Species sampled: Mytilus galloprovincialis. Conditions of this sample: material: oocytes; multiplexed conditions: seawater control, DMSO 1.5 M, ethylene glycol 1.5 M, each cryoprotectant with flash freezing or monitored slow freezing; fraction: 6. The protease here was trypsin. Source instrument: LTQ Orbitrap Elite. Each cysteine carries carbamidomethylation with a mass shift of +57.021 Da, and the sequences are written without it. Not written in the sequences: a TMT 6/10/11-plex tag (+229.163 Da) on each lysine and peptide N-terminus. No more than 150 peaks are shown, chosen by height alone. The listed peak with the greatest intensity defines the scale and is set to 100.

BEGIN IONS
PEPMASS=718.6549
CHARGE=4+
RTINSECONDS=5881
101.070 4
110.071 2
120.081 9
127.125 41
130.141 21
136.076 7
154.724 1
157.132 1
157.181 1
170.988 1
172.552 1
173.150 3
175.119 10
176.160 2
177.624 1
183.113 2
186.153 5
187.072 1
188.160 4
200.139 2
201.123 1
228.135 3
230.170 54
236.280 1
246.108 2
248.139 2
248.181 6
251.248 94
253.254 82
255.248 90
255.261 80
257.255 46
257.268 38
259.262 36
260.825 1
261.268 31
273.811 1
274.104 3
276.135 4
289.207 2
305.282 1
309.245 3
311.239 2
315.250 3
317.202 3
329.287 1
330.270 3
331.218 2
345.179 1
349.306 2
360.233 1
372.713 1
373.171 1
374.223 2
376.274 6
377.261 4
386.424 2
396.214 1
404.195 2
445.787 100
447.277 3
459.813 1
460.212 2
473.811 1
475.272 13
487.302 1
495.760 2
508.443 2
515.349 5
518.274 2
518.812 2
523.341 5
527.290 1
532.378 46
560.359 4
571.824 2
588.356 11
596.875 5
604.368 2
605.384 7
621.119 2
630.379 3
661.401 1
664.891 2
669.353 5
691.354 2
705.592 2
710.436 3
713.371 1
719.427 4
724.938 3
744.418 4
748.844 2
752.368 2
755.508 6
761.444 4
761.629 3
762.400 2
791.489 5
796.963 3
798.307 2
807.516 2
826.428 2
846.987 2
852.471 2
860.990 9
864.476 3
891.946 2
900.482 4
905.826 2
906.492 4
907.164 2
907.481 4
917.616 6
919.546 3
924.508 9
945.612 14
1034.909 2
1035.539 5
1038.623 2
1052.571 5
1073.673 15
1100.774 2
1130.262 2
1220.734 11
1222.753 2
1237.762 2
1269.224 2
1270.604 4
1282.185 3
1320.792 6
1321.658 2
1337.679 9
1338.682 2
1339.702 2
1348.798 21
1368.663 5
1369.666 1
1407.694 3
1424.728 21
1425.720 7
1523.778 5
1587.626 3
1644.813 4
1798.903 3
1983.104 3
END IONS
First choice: SGTLKQFQVSGEVQYNDKR (high, 99%)
Modified residues: only the fixed ones | Monoisotopic mass: 2870.5859 Da | Mass error: +1.6 ppm | Explained intensity: 34% | Cleavages seen: 16 of 18 | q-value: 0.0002 | Taxon: Mytilus galloprovincialis | Precursor neutral mass: 2870.590 Da | Residues whose order the peaks leave open: G11-E12, N16-D17
Assignments:
* 101.07 = imm. Q
* 120.08 = imm. F
* 127.13 = tag reporter
* 130.14 = tag reporter
* 136.08 = imm. Y
* 175.12 = y1
* 230.17 = cleaved tag
* 274.10 = internal SGE
* 289.21 = a1
* 317.20 = b1
* 372.71 = y4-NH3²⁺
* 373.17 = internal VSGE
* 374.22 = b2
* 404.20 = internal QFQ
* 447.28 = a3
* 475.27 = b3
* 515.35 = y2-NH3
* 518.27 = y6-NH3²⁺
* 532.38 = y2
* 560.36 = a4
* 588.36 = b4
* 630.38 = y3-NH3
* 669.35 = y9²⁺
* 744.42 = y4-NH3
* 761.44 = y4
* 762.40 = y11²⁺
* 826.43 = y12²⁺
* 852.47 = y18³⁺
* 860.99 = b12²⁺
* 906.49 = y5-H2O
* 907.48 = y5-NH3
* 917.62 = a5
* 924.51 = y5
* 945.61 = b5
* 1035.54 = y6-NH3
* 1052.57 = y6
* 1073.67 = b6
* 1220.73 = b7
* 1337.68 = y9
* 1338.68 = y9 isotope
* 1348.80 = b8
* 1407.69 = y10-NH3
* 1424.73 = y10
* 1425.72 = y10 isotope
* 1523.78 = y11
* 1798.90 = y13